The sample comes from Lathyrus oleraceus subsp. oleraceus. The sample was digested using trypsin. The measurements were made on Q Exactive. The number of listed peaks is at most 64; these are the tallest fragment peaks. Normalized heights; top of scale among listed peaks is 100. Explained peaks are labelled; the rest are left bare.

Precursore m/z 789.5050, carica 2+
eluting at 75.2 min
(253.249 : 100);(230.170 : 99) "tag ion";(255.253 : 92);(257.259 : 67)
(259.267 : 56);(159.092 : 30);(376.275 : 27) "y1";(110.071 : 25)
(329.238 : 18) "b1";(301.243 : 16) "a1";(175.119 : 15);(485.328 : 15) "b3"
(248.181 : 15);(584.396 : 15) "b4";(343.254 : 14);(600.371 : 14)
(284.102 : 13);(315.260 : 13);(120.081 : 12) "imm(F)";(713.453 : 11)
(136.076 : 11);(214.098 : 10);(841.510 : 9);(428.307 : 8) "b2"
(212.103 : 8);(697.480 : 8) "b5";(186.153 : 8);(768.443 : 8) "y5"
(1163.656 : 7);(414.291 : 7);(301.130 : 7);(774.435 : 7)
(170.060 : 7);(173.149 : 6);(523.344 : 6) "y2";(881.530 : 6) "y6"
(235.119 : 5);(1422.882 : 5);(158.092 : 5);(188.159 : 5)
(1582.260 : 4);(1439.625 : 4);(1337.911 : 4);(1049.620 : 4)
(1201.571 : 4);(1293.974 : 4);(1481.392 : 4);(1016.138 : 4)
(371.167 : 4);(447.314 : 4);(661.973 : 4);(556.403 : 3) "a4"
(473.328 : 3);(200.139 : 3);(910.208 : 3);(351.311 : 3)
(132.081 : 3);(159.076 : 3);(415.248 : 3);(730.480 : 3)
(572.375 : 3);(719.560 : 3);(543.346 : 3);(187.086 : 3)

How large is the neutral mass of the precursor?
1576.995 Da, found by subtracting 1.00728 from the m/z and multiplying the difference by 2.

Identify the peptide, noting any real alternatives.
[+229.1629]-VVGVLLGSTFK[+229.1629] (prob. 0.99)

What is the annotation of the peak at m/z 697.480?
m/z 697.480 is b5: the first 5 residues (VVGVL), charge 1+.

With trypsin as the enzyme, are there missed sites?
Missed sites: 0.

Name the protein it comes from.
26S proteasome non-ATPase regulatory subunit 7 A (KIW84_053716, A0A9D4WVU7, Pisum sativum), residues 42 to 52.

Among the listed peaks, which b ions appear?
b1, b2, b3, b4 and b5.